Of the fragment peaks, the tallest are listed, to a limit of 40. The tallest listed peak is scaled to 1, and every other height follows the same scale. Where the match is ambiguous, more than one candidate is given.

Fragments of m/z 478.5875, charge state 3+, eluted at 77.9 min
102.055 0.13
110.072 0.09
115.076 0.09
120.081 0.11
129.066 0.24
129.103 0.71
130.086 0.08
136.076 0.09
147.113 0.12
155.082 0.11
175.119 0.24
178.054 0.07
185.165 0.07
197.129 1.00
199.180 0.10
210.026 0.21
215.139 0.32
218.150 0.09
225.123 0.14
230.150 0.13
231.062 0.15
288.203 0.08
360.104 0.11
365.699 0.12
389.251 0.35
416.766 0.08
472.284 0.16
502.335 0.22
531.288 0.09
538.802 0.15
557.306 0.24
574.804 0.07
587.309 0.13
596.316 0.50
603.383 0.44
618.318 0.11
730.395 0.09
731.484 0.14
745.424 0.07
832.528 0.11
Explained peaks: 175.119 [y1 +R]; 288.203 [y2 +L]; 389.251 [y3 +T]; 502.335 [y4 +L]; 603.383 [y5 +T]; 731.484 [y6 +K]; 832.528 [y7 +T]; 416.766 [y7^2]; 538.802 [y9^2 +DE]; 596.316 [y10^2 +D]; 472.284 [y8-H2O^2]; 587.309 [y10-H2O^2]; 225.123 [b2-H2O]; 102.055 [a1]; 215.139 [a2]; 230.150 [TK internal]; 231.062 [DD internal]; 360.104 [DDE internal]
Peptide: EIDDETKTLTLR
Posterior probability: 99%
PTMs: none
Mass error: -0.2 ppm
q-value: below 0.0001
Neutral mass: 1432.741 Da
Stretches of unproven order: E1-I2, D4-E5

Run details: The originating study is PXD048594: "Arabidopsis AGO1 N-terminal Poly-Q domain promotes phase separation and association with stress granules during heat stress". The sample was obtained from Arabidopsis thaliana. The sample: material: seedlings, GFP immunoprecipitate. The protease here was trypsin. The mass spectrometer was Q Exactive Plus.